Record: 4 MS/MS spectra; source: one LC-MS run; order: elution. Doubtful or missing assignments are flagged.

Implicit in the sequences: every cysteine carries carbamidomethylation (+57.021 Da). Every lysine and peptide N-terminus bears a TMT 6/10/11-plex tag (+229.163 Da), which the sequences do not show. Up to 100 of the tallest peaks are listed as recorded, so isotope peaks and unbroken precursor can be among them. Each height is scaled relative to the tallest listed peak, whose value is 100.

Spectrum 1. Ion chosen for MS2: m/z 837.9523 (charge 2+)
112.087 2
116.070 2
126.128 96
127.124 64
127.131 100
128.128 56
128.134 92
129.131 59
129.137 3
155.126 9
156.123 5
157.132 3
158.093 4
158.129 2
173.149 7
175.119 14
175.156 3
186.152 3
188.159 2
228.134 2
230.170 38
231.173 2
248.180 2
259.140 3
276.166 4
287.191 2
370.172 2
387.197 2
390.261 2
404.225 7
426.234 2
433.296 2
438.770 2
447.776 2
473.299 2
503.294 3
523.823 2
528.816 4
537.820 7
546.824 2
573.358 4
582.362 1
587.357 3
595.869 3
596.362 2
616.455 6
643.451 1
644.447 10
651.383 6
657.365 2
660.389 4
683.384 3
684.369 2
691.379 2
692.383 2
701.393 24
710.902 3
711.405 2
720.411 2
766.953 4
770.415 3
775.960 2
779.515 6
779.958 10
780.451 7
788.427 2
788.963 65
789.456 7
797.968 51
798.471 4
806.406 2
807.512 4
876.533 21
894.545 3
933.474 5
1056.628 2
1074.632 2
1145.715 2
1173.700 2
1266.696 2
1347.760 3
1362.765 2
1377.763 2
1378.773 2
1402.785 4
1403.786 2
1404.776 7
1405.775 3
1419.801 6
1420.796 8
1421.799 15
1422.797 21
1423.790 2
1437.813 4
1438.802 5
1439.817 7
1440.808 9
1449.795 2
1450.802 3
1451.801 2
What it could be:
1) GKYS[+79.9663]PTVQTR	secure
Explained intensity: 71%
Precursor neutral mass: 1673.890 Da
Stretches of unproven order: P5-T6
Interpreted peaks:
immonium R-NH3	112.09
reporter	126.13
reporter	127.12
reporter	127.13
reporter	128.13
reporter	128.13
reporter	129.13
reporter	129.14
y1-NH3	158.09
y1	175.12
internal VQ	228.13
tag ion	230.17
tag ion M+1	231.17
y2-NH3	259.14
y2	276.17
b1	287.19
y3-NH3	387.20
y3	404.23
internal PTVQ	426.23
y4	503.29
b6-H3PO4^2	537.82
b7-H3PO4^2	587.36
a2	616.46
b2	644.45
b8-H3PO4^2	651.38
y6-H2O	683.38
y6-NH3	684.37
y6	701.39
y7-H3PO4	770.42
a3	779.52
precursor-H3PO4^2	788.96
b3	807.51
b4-H3PO4	876.53
y8-H3PO4	933.47
b6-H3PO4	1074.63
b7-H3PO4	1173.70

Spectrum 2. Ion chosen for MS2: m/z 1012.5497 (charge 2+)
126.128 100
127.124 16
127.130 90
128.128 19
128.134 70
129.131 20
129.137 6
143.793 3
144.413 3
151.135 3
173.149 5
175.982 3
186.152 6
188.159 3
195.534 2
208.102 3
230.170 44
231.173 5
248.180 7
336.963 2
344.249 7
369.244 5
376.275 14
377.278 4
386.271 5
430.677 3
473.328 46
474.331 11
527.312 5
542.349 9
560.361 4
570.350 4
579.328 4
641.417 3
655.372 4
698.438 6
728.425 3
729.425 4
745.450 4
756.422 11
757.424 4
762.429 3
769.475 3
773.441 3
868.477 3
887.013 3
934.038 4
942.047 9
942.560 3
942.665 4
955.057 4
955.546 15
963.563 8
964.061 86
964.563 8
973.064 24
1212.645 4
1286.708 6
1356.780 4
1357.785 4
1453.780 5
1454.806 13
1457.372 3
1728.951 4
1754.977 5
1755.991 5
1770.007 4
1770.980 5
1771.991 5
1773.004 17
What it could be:
1) RASAGTPSLSAGVS[+79.9663]PK	secure
Explained intensity: 62%
Precursor neutral mass: 2023.085 Da
Stretches of unproven order: A2-T6, P7-S10, A11-S14
Interpreted peaks:
reporter	126.13
reporter	127.12
reporter	127.13
reporter	128.13
reporter	128.13
reporter	129.13
reporter	129.14
tag ion	230.17
tag ion M+1	231.17
y1	376.28
y1 M+1	377.28
b1	386.27
y2	473.33
y2 M+1	474.33
b3-NH3	527.31
y3-H3PO4	542.35
b10^2	579.33
y4-H3PO4	641.42
b5-NH3	655.37
y5-H3PO4	698.44
a6	745.45
b6-NH3	756.42
b6-NH3 M+1	757.42
y6-H3PO4	769.48
b6	773.44
precursor-H3PO4^2	963.56
b14-H3PO4	1453.78

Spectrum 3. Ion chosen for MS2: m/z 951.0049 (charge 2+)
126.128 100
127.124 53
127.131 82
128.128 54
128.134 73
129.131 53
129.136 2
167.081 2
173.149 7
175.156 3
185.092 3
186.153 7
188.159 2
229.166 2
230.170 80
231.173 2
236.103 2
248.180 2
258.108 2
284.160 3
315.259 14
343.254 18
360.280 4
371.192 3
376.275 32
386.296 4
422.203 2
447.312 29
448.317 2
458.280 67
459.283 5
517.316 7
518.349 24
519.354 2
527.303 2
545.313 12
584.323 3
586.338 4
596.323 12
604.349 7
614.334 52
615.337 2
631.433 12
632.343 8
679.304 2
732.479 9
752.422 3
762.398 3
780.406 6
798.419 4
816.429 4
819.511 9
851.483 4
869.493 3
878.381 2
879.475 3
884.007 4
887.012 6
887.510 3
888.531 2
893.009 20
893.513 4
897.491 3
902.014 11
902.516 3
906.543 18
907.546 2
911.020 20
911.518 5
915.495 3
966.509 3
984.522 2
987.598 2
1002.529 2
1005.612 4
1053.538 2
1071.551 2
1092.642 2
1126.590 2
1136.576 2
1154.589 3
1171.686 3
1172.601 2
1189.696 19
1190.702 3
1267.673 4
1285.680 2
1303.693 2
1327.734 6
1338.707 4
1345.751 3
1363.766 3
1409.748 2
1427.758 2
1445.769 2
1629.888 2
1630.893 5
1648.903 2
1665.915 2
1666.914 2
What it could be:
1) LDSS[+79.9663]PSVSSTLAAK	secure
Explained intensity: 81%
Precursor neutral mass: 1899.995 Da
Stretches of unproven order: none
Interpreted peaks:
reporter	126.13
reporter	127.12
reporter	127.13
reporter	128.13
reporter	128.13
reporter	129.13
reporter	129.14
internal PS-H2O	167.08
internal PS	185.09
tag ion	230.17
tag ion M+1	231.17
internal PSV	284.16
a1	315.26
b1	343.25
internal PSVS	371.19
y1	376.28
y2	447.31
y2 M+1	448.32
b2	458.28
b2 M+1	459.28
a3	517.32
y3	518.35
y3 M+1	519.35
b3-H2O	527.30
b3	545.31
b4-H3PO4	614.33
b4-H3PO4 M+1	615.34
y4	631.43
y5	732.48
b6-H3PO4	798.42
y6	819.51
b6-H2O	878.38
y7-H2O	888.53
b7-H3PO4	897.49
precursor-H3PO4^2	902.01
precursor-H3PO4^2 M+1	902.52
y7	906.54
y7 M+1	907.55
b8-H3PO4	984.52
y8-H2O	987.60
y8	1005.61
b9-H3PO4	1071.55
y9	1092.64
y10-H2O	1171.69
b10-H3PO4	1172.60
y10	1189.70
y10 M+1	1190.70
b11-H3PO4	1285.68
y12-H3PO4	1345.75
b13-H3PO4	1427.76

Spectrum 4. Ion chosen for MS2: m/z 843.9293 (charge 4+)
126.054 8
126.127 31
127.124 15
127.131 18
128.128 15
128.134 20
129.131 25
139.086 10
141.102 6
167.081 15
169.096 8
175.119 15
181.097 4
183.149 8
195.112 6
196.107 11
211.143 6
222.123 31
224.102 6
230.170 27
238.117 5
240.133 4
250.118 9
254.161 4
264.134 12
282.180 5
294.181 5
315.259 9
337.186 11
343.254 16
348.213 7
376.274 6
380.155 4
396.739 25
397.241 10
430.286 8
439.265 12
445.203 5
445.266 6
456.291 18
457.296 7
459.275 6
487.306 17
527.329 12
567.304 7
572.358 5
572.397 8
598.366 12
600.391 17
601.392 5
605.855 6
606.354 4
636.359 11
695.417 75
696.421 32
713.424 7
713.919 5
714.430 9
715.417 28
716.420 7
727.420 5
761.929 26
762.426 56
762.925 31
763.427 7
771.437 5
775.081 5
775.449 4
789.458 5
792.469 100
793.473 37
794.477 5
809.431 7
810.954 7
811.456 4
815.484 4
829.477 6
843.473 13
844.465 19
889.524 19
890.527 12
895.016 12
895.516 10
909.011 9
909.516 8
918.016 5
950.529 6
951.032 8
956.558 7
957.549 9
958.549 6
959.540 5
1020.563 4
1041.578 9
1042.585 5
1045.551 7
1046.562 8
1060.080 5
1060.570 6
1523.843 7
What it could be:
1) LSGINEIPRPFS[+79.9663]PPVTSNTS[+79.9663]PPPAAPLAR	uncertain
2) LSGINEIPRPFS[+79.9663]PPVTS[+79.9663]NTSPPPAAPLAR	outside chance
3) LSGINEIPRPFS[+79.9663]PPVT[+79.9663]SNTSPPPAAPLAR	outside chance
4) LSGINEIPRPFS[+79.9663]PPVTSNT[+79.9663]SPPPAAPLAR	outside chance
Precursor neutral mass: 3371.688 Da
Interpreted peaks under the best match:
reporter	126.13
reporter	127.12
reporter	127.13
reporter	128.13
reporter	128.13
reporter	129.13
internal PA-CO	141.10
internal PA	169.10
y1	175.12
internal IP-CO	183.15
internal PP	195.11
internal IP	211.14
tag ion	230.17
internal PAA	240.13
internal PR	254.16
internal APL	282.18
internal PPV	294.18
a1	315.26
internal PPAA	337.19
b1	343.25
y7^2	348.21
y8^2	396.74
y8^2 M+1	397.24
b2	430.29
y4-NH3	439.27
y9^2	445.27
y4	456.29
y4 M+1	457.30
b3	487.31
y5	527.33
a4	572.40
y6	598.37
b4	600.39
b4 M+1	601.39
y7	695.42
y7 M+1	696.42
b5	714.43
b11^2	727.42
b12-H3PO4^2	761.93
y8-NH3	775.45
y8	792.47
y8 M+1	793.47
y8 M+2	794.48
y9	889.52
y9 M+1	890.53
b7	956.56

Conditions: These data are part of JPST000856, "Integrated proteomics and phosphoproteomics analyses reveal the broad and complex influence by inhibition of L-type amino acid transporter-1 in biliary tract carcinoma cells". Derived from Homo sapiens. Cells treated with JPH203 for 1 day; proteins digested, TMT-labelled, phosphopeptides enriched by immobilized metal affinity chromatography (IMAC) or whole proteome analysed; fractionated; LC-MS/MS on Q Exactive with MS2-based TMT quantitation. Conditions of this sample: strain: HuCCT1; material: biliary tract cancer cells; extract: IMAC phosphopeptide enrichment. Proteolytic enzyme: trypsin. The peptides were measured on Q Exactive.